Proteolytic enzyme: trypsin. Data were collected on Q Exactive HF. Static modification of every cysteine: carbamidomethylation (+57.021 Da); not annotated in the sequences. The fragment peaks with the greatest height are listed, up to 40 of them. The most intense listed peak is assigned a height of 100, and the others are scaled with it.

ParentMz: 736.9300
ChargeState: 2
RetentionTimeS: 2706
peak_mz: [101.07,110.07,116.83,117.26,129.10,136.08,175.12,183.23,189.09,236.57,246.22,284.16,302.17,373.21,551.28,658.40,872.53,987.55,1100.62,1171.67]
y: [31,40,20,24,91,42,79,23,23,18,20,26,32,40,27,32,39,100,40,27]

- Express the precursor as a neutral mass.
  The calculation (m/z − 1.00728) × 2 returns 1471.845 Da.

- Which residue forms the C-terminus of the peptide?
  Arginine, R.

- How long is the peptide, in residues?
  Length: 13 residues.

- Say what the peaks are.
  175.12 is y1+; 658.40 is y5+; 872.53 is y7+; 987.55 is y8+; 1171.67 is y10+; 189.09 is b2+; 302.17 is b3+; 373.21 is b4+; 284.16 is b3-H2O+; 101.07 is Imm-Q

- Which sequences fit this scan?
  TSIAIDTIINQKR, very likely

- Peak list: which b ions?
  b2, b3 and b4.